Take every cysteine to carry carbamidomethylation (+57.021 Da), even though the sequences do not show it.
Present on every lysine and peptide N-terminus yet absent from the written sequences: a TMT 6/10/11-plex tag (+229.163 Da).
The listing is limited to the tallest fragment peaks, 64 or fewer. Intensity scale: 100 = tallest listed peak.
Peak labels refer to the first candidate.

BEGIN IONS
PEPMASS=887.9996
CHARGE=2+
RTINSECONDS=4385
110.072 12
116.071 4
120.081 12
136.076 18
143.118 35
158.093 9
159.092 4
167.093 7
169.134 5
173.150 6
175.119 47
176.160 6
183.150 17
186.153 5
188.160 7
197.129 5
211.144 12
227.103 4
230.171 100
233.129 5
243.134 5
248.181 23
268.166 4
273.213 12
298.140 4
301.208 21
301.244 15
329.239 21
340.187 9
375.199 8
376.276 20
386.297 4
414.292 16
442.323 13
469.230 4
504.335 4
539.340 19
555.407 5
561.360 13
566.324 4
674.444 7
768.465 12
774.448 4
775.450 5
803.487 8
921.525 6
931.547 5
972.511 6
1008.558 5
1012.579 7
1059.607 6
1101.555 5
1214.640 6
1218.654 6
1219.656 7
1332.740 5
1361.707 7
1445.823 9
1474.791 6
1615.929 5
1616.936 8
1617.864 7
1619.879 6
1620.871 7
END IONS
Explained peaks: {"Imm-F": 120.081, "y1-NH3+": 158.093, "y1+": 175.119, "intact tag": 230.171, "a1+": 273.213, "b1+": 301.208, "y3+": 375.199, "a2+": 386.297, "b2+": 414.292, "b3+": 561.360, "b4+": 674.444, "b5+": 803.487, "b6+": 931.547, "y8+": 972.511, "b7+": 1059.607, "y9+": 1101.555, "y10+": 1214.640, "y11+": 1361.707, "y12+": 1474.791}
Proposed sequence: ALFLEQQVIEAER (0.99)
Chemical formula: C77[13C]4H132N19[15N]O24
Error: +1.0 ppm
Share of listed intensity explained: 43%
Bonds covered: 9 of 12
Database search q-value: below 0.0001
Measured neutral mass: 1773.985 Da
Order not fixed by the main ion series: V8-E10, A11-E12

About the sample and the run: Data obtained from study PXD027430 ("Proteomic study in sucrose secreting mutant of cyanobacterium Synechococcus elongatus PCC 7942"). Sample: Synechococcus elongatus PCC 7942 = FACHB-805. Sample conditions: strain: PCC 7942. Digestion was done with trypsin. Instrument | Q Exactive HF.